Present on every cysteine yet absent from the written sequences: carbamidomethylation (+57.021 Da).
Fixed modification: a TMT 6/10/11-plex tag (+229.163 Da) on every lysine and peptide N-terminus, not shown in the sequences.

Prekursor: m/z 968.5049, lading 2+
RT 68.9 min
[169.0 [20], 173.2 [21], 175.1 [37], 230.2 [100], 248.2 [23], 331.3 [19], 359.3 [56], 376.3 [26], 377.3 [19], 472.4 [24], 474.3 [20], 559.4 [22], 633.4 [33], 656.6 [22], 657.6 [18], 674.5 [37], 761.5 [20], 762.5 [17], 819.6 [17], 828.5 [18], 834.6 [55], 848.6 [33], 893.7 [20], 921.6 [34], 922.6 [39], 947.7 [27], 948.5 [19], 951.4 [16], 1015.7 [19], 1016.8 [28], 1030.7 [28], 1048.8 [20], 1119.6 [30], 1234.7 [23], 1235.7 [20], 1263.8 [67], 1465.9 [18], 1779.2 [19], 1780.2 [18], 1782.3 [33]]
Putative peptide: EISDSCPVYPVITAR
Certainty: confident, 99%
Molecular formula: C82[13C]4H139N20[15N]O27S; Matched intensity: 29%; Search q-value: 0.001; Taxon: Homo sapiens; Order not shown by the fragments: S3-D4, P7-V8, P10-A14
Peak annotations: 175.1: y1, 331.3: a1, 359.3: b1, 472.4: b2, 559.4: b3 or y5, 656.6: y6, 674.5: b4, 761.5: b5, 819.6: y7, 893.7: a6, 921.6: b6, 1015.7: y9

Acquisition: Organism: Homo sapiens. The digestion used trypsin. Fragmentation by HCD; spectra measured on Orbitrap Fusion. Expect fragment mass errors of up to 0.5 m/z.